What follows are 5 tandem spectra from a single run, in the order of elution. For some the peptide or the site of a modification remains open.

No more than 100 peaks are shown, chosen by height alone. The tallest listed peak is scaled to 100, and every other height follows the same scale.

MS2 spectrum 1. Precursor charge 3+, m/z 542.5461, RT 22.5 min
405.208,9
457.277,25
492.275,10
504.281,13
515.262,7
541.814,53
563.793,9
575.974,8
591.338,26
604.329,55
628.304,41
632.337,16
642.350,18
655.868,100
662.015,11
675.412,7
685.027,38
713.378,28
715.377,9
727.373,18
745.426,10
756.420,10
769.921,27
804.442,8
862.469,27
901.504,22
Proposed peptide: no peptide assigned

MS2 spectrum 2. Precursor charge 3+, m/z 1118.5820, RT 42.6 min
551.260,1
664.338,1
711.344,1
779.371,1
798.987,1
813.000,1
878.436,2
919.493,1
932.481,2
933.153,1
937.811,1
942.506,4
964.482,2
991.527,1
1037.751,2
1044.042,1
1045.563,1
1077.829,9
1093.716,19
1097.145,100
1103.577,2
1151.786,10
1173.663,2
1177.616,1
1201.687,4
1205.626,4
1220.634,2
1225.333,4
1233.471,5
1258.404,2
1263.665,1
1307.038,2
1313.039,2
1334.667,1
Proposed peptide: unassigned

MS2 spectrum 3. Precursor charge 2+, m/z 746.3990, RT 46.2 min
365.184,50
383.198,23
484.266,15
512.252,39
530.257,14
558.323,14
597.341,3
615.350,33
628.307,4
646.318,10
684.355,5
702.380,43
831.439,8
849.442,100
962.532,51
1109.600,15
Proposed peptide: unidentified

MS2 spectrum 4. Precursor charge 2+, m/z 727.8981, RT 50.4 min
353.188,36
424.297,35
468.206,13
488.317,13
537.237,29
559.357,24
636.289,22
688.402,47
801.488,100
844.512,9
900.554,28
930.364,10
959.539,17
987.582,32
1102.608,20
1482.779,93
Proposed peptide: [-17.0265]-QIQDSVLEAILSR [99%]
Intensity explained: 69% | Order taken from the database: Q1-Q3, I10-R13
Assignments: y4 at 488.317 | y5 at 559.357 | y6 at 688.402 | y7 at 801.488 | y8 at 900.554 | y9 at 987.582 | y10 at 1102.608 | b3 at 353.188 | b4 at 468.206 | b5-H2O at 537.237 | b6-H2O at 636.289

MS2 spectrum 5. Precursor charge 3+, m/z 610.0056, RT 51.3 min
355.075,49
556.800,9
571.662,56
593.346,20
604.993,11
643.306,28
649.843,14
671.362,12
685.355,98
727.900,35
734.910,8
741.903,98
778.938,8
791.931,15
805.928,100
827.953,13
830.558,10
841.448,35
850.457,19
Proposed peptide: DREIELRAEVSAIQAK [90%]
Intensity explained: 72% | Order taken from the database: E3-E5, L6-S11
Assignments: y11++ at 593.346 | y14++ at 778.938 | y15+++ at 571.662 | b5 at 643.306 | b11++ at 649.843 | b12++ at 685.355 | b13++ at 741.903 | b14++ at 805.928 | b15++ at 841.448

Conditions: The sample originates from Arabidopsis thaliana. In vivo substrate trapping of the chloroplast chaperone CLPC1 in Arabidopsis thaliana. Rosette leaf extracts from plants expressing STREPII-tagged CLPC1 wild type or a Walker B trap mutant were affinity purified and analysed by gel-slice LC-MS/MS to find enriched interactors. Strep-Tactin XT affinity purification, SDS-PAGE, 6 gel slices per lane, in-gel trypsin digestion, nanoLC C18 100 min gradient, Q Exactive data-dependent MS/MS. Sample conditions: material: rosette leaf, StrepTactin affinity eluate. For digestion, trypsin was used. The peptides were measured on Q Exactive.